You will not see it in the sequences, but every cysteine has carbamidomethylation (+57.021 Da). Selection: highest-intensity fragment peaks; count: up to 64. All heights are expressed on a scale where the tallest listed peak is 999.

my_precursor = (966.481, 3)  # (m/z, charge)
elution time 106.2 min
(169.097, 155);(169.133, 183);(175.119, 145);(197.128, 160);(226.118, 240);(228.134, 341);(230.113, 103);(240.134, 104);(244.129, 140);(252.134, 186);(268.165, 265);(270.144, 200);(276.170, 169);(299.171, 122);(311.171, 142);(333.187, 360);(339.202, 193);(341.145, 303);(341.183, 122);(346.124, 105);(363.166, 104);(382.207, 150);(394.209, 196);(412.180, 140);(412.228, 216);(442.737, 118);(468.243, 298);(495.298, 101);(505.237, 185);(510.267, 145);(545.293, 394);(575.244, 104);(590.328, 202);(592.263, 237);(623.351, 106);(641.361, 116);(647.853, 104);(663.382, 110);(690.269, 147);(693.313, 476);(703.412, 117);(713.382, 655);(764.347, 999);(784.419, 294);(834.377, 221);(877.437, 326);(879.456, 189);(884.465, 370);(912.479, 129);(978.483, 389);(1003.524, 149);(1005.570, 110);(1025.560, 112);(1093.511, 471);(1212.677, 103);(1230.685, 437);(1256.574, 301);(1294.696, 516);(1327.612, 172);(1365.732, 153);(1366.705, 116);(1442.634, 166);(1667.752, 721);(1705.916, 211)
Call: AGVATQLSQFKVPQDAYDTIATSGDSAR - confident, 99%
Formula: C124H197N35O45
Theoretical neutral mass: 2896.4203 Da
Order not fixed by the main ion series: A1-V3, T5-L7, S8-F10, K11-V12, P13-Q14, G24-D25, S26-A27
Ion assignments:
y1	175.12
y3	333.19
y5	505.24
y6	592.26
y7	693.31
y8	764.35
y9	877.44
y10	978.48
y11	1093.51
y12	1256.57
y13	1327.61
y14	1442.63
y16	1667.75
y16++	834.38
b3	228.13
b4	299.17
b7	641.36
b10	1003.52
b12	1230.69
y6-NH3	575.24
b5-H2O	382.21
b6-H2O	510.27
b7-H2O	623.35
b12-H2O	1212.68
internal VP-CO	169.13
internal VP	197.13
internal PQ	226.12
internal TQ	230.11
internal FK	276.17
internal PQD	341.15
internal SQF	363.17
internal PQDA	412.18
internal PQDAYD	690.27

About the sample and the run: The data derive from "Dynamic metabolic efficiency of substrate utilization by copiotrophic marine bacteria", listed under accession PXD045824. The study's record names Alteromonas macleodii and Ruegeria pomeroyi DSS-3. Experimental condition: strain: DSS-3; material: cells; medium: acetate. Enzyme: trypsin. Acquisition instrument: Orbitrap Fusion.